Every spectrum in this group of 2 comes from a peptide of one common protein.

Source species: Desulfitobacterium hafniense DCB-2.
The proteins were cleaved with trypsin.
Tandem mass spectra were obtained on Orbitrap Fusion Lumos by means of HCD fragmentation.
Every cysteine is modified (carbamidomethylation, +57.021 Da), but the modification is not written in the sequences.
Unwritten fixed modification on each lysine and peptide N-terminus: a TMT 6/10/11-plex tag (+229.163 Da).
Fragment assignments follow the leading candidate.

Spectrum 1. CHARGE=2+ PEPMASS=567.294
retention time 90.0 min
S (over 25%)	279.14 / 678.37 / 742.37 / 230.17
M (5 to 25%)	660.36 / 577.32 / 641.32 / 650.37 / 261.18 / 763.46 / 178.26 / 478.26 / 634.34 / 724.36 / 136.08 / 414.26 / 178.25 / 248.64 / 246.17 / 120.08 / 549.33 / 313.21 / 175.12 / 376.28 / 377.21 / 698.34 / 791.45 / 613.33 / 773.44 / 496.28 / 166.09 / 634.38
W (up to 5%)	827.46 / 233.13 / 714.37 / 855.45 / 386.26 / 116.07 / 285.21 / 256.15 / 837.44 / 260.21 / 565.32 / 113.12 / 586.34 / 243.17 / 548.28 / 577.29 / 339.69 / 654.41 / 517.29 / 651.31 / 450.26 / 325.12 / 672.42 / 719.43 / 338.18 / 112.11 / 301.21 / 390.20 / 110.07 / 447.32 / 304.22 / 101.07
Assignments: 279.14 = y2 +PY, 377.21 = b1 +M(+15.99), 478.26 = b2 +T, 641.32 = b3 +Y, 742.37 = b4 +T, 855.45 = b5 +I, 414.26 = b2-CH4SO, 577.32 = b3-CH4SO, 678.37 = b4-CH4SO, 724.36 = b4-H2O, 791.45 = b5-CH4SO, 837.44 = b5-H2O, 450.26 = a2, 613.33 = a3, 714.37 = a4, 827.46 = a5, 136.08 = imm. Y, 230.17 = whole tag
Ranking:
1) M(+15.99)TYTIPY: probable

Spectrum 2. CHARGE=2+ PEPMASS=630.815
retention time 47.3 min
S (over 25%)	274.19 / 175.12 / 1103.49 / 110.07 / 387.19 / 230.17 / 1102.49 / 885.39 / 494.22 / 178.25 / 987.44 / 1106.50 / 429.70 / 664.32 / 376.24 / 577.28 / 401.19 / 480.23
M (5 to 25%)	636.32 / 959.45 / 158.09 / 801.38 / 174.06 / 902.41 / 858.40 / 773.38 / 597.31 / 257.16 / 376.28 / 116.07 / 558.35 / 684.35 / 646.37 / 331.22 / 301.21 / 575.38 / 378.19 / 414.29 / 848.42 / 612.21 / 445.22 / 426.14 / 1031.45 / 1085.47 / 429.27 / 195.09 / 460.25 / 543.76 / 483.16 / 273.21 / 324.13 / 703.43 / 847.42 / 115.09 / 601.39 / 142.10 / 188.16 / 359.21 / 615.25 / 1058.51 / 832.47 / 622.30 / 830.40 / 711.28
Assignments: 175.12 = y1 +R, 274.19 = y2 +V, 460.25 = y4 +GE, 597.31 = y5 +H, 684.35 = y6 +S, 902.41 = y7 +W(+31.99), 359.21 = b1 +E, 577.28 = b2 +W(+31.99), 664.32 = b3 +S, 801.38 = b4 +H, 401.19 = b4²⁺, 858.40 = b5 +G, 429.70 = b5²⁺, 987.44 = b6 +E, 494.22 = b6²⁺, 543.76 = b7²⁺ +V, 158.09 = y1-NH3, 257.16 = y2-NH3, 885.39 = y7-NH3, 331.22 = a1, 636.32 = a3, 773.38 = a4, 830.40 = a5, 959.45 = a6, 622.30 = precursor-NH3²⁺, 195.09 = internal HG, 324.13 = internal HGE, 110.07 = imm. H, 230.17 = whole tag
Ranking:
1) EW(+31.99)SHGEVR: probable

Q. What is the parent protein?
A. DNA-directed RNA polymerase subunit beta' (rpoC, Q250N9).

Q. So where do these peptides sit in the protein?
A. EWSHGEVR (28-35), MTYTIPY (960-966).

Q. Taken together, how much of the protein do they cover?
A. 15 of 1161 residues covered (1%).